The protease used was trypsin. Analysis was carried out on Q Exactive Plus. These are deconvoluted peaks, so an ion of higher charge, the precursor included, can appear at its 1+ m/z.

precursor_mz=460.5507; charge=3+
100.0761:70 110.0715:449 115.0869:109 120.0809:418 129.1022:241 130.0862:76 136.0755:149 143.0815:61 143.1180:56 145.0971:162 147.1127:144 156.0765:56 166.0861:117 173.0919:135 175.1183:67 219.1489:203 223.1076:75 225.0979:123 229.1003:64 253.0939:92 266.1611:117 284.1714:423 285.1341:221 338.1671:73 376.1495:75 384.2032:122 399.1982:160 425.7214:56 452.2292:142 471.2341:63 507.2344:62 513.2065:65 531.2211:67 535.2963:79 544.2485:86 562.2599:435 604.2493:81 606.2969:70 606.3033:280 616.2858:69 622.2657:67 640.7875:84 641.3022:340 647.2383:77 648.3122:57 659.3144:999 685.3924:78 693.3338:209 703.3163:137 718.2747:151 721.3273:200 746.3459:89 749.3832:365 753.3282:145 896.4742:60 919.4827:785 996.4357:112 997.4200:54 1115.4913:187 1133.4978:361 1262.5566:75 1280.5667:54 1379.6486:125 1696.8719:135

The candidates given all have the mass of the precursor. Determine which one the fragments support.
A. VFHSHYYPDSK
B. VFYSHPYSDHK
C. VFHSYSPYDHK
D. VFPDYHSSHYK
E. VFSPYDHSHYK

Answer: C
Matches among the b and y ions: 7 for A, 7 for B, 13 for C, 4 for D and 4 for E.

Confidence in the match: 99%
Identified fragments: {"147.11": "y1 +K", "284.17": "y2 +H", "399.20": "y3 +D", "562.26": "y4 +Y", "659.31": "y5 +P", "746.35": "y6 +S", "996.44": "y8 +SY", "1133.50": "y9 +H", "1280.57": "y10 +F", "640.79": "y10^2", "384.20": "b3 +VFH", "471.23": "b4 +S", "721.33": "b6 +YS", "129.10": "y1-H2O", "130.09": "y1-NH3", "266.16": "y2-H2O", "544.25": "y4-H2O", "641.30": "y5-H2O", "1115.49": "y9-H2O", "1262.56": "y10-H2O", "616.29": "b5-H2O", "703.32": "b6-H2O", "219.15": "a2", "693.33": "a6", "225.10": "internal-HS", "253.09": "internal-DH", "285.13": "internal-FH", "376.15": "internal-PYD", "513.21": "internal-PYDH", "110.07": "imm. H", "120.08": "imm. F", "136.08": "imm. Y"}